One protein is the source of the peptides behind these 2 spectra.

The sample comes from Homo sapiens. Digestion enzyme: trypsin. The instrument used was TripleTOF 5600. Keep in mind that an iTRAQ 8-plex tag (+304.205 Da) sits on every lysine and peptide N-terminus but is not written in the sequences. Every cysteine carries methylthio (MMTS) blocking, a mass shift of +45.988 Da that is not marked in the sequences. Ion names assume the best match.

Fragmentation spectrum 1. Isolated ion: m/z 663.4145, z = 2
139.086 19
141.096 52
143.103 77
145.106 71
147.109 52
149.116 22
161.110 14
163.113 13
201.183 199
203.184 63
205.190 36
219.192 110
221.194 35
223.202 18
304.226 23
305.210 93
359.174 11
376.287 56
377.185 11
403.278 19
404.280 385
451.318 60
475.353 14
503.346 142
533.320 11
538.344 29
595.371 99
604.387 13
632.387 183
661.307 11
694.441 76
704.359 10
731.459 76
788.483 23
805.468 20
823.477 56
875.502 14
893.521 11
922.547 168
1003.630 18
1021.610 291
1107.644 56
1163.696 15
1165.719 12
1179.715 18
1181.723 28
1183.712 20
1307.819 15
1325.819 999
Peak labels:
y1 +K: 451.318
y2 +S: 538.344
y3 +G: 595.371
y4 +V: 694.441
y5 +E: 823.477
y6 +V: 922.547
b1 +V: 404.280
b2 +V: 503.346
b3 +E: 632.387
b4 +V: 731.459
b5 +G: 788.483
b6 +S: 875.502
y5-H2O: 805.468
a1: 376.287
a2: 475.353
a3: 604.387
p: 1325.819
tag ion: 305.210
Peptide: VVEVGSK (99%)

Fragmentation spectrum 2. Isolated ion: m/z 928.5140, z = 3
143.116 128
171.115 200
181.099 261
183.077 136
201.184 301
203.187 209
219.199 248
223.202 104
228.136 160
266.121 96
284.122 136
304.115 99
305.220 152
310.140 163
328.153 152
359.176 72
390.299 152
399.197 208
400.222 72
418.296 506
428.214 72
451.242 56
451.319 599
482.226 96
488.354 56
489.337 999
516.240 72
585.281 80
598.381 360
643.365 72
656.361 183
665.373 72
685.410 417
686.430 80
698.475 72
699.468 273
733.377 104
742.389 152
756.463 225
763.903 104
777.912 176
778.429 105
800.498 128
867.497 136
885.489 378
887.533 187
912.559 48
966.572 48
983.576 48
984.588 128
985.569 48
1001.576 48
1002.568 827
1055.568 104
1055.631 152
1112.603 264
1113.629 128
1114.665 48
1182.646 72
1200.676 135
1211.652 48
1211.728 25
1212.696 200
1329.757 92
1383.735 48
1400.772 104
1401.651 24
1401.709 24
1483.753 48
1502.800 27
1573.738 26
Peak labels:
y1 +K: 451.319
y2 +F: 598.381
y3 +S: 685.410
y4 +A: 756.463
y5 +E: 885.489
b1 +L: 418.296
b2 +A: 489.337
b4 +PI: 699.468
b6 +TS: 887.533
b7 +D: 1002.568
b9 +PT: 1200.676
b11 +EA: 1400.772
y5-H2O: 867.497
y6-H2O: 966.572
b9-H2O: 1182.646
a1: 390.299
internal TSD: 304.115
Peptide: LAPITSDPTEATAVGAVEASFK (99%)

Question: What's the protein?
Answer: Pyruvate kinase PKM (PKM, P14618).

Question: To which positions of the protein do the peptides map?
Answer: VVEVGSK (167-173), LAPITSDPTEATAVGAVEASFK (401-422).

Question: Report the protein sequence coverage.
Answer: They cover 5% of the protein, 29 of its 531 residues.